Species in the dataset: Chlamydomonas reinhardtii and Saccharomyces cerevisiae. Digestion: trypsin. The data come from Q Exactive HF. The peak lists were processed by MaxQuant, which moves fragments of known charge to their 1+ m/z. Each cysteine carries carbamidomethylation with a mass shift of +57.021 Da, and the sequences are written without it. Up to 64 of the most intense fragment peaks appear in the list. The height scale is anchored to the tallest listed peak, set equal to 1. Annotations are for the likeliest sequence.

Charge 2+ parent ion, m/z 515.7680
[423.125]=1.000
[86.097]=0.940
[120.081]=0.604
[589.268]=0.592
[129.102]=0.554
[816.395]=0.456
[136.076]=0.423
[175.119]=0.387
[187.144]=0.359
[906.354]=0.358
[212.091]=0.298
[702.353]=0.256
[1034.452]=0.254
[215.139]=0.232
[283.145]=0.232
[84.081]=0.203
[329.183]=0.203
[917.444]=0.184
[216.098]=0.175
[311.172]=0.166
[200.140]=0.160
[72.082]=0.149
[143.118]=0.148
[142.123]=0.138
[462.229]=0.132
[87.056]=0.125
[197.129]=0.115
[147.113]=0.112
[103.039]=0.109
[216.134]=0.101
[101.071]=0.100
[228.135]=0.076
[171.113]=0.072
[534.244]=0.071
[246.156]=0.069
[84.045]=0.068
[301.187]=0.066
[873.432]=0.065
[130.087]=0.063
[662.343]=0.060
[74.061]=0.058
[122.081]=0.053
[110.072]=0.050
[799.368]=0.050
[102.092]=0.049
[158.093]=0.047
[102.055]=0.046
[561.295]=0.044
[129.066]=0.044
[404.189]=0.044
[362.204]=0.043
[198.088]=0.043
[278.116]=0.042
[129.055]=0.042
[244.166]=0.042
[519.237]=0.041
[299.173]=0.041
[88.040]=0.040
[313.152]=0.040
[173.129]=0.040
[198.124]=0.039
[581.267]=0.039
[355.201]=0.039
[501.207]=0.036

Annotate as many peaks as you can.
| m/z | ion |
|---|---|
| 175.12 | y(1)+ |
| 404.19 | y(3)+ |
| 589.27 | y(5)+ |
| 702.35 | y(6)+ |
| 816.40 | y(7)+ |
| 917.44 | y(8)+ |
| 215.14 | b(2)+ |
| 329.18 | b(3)+ |
| 158.09 | y(1)-NH3+ |
| 501.21 | y(4)-NH3+ |
| 799.37 | y(7)-NH3+ |
| 197.13 | b(2)-H2O+ |
| 311.17 | b(3)-H2O+ |
| 187.14 | a(2)+ |
| 301.19 | a(3)+ |
| 299.17 | internal-NLA |
| 74.06 | T immonium |
| 86.10 | L/I immonium |
| 87.06 | N immonium |
| 88.04 | D immonium |

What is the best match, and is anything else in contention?
ITNLANNDR (confidence 99%)

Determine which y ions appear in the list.
y1, y3, y5, y6, y7 and y8.

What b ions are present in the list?
b2 and b3.

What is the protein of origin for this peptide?
Vacuolar amino acid transporter 1 (AVT1, P47082, Saccharomyces cerevisiae), residues 126 to 134.